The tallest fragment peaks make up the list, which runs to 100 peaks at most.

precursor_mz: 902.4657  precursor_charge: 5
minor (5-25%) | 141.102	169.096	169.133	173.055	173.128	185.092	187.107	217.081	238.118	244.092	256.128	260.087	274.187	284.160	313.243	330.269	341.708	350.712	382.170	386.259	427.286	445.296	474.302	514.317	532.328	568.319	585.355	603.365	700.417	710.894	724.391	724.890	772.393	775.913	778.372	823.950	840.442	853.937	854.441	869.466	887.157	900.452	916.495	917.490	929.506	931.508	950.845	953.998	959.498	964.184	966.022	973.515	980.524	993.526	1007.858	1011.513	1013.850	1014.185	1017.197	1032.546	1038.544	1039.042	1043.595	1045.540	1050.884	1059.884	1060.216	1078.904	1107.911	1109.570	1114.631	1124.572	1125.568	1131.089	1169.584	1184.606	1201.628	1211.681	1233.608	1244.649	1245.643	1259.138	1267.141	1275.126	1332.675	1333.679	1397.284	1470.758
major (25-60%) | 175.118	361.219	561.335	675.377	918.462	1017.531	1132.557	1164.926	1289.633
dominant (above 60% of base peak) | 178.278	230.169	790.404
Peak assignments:
b2: 173.055
y1: 175.118
cleaved tag: 230.169
int SPA-H2O: 238.118
int SPA: 256.128
b3: 260.087
y2: 274.187
int PVS: 284.160
y3: 361.219
y4: 474.302
int SSK(tmt)-H2O: 514.317
int SSK(tmt): 532.328
y5: 561.335
int ASSK(tmt): 603.365
y6: 675.377
int PASSK(tmt): 700.417
y7-H2O: 772.393
y7: 790.404
y8-H2O: 900.452
y8: 918.462
a8: 931.508
b8: 959.498
y9: 1017.531
b9-H2O: 1038.544
b19 2+: 1124.572
y18 2+: 1131.089
y10: 1132.557
y11: 1233.608
y12: 1332.675
y12 13C: 1333.679
b13: 1470.758
Hits:
- GDSPASSK(tmt)PVSIDYRTEIDK(tmt)PSQMQVTDVQDNSISVR (highly likely, 90%)
PTMs: a TMT 6/10/11-plex tag on K8 and a TMT 6/10/11-plex tag on K20
Chemical formula: C185[13C]8H317N51[15N]2O68S
Calculated mass: 4507.2906 Da
Bonds covered: 17 of 36
Order not shown by the fragments: G1-D2, P4-K8, P9-D13, Y14-D19, K20-Q25

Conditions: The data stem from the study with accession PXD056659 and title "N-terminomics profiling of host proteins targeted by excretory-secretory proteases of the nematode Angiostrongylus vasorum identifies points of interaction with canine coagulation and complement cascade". Species listed for the study: Canis lupus familiaris and Angiostrongylus vasorum. Enzyme used for proteolysis: trypsin. Fragment spectra were generated by HCD and measured on Orbitrap Fusion Lumos.